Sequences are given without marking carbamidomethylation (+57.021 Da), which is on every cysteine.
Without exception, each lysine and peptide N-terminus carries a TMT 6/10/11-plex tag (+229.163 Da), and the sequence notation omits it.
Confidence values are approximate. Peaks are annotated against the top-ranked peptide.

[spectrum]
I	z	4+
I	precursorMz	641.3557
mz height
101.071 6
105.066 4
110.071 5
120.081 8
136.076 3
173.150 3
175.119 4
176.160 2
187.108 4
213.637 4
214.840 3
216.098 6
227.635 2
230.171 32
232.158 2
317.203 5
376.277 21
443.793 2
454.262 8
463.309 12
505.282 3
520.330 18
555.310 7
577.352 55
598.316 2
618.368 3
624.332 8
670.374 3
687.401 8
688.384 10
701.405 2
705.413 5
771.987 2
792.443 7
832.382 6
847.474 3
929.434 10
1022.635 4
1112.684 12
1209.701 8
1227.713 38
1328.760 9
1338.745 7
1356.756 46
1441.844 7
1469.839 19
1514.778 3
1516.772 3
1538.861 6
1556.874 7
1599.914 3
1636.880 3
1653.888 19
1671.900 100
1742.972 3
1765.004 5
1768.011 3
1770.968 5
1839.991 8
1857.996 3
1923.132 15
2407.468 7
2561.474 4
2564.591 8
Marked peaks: 376.28 y1, 463.31 y2, 232.16 y2^2, 520.33 y3, 577.35 y4, 705.41 y5, 792.44 y6, 317.20 b1, 454.26 b2, 227.64 b2^2, 555.31 b3, 1112.68 b6, 1227.71 b7, 1356.76 b8, 1469.84 b9, 1556.87 b10, 1671.90 b11, 1770.97 b12, 1858.00 b13, 687.40 y5-H2O, 688.38 y5-NH3, 624.33 b4-H2O, 1209.70 b7-H2O, 1338.75 b8-H2O, 670.37 b8-NH3^2, 1538.86 b10-H2O, 1653.89 b11-H2O, 1839.99 b13-H2O, 1328.76 a8, 1441.84 a9, 1742.97 a12, 187.11 int. VS, 216.10 int. SQ, 101.07 imm. Q, 110.07 imm. H, 230.17 cleaved tag
Matches:
#1 SHTSLKDELSDVSQGGSK	99%
Molecular formula: C100[13C]12H187N26[15N]3O38; Calculated monoisotopic mass: 2561.3905 Da; Explained intensity: 81%; Cleavages seen: 15 of 17; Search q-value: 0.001

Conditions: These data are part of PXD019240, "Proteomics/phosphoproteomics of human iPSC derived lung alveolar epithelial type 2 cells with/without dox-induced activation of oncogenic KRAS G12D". Taxonomy: Homo sapiens. The digest was prepared with trypsin. MS/MS acquired on Q Exactive HF-X. Charge deconvolution was applied to those fragments whose charge was readable.